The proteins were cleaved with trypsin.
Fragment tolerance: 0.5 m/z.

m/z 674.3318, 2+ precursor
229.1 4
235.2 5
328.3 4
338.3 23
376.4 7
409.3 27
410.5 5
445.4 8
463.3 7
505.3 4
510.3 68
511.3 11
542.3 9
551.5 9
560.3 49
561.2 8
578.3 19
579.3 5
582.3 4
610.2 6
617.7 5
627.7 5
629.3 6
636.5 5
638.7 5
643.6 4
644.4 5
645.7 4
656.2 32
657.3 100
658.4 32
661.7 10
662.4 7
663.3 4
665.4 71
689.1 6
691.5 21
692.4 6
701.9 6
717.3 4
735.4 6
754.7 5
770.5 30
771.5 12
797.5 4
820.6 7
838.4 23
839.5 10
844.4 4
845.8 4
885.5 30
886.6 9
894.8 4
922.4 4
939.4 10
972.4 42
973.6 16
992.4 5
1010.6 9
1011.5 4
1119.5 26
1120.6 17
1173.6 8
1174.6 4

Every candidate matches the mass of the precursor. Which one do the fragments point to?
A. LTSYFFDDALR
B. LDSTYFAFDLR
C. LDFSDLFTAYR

C. The number of matched b and y ions is 2 for A, 5 for B and 19 for C.

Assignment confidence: 99%
Peaks accounted for: b2 at 229.1 | y2 at 338.3 | b3 at 376.4 | y3 at 409.3 | y3 M+1 at 410.5 | b4-H2O at 445.4 | b4 at 463.3 | y4 at 510.3 | y4 M+1 at 511.3 | y9-H2O²⁺ at 551.5 | y9²⁺ or b5-H2O at 560.3 | b5 at 578.3 | b5 M+1 at 579.3 | y5 at 657.3 | y5 M+1 at 658.4 | prec-H2O²⁺ at 665.4 | b6 at 691.5 | b6 M+1 at 692.4 | y6 at 770.5 | y6 M+1 at 771.5 | b7 at 838.4 | b7 M+1 at 839.5 | y7 at 885.5 | y7 M+1 at 886.6 | b8 at 939.4 | y8 at 972.4 | y8 M+1 at 973.6 | b9-H2O at 992.4 | b9 at 1010.6 | b9 M+1 at 1011.5 | y9 at 1119.5 | y9 M+1 at 1120.6 | b10 at 1173.6 | b10 M+1 at 1174.6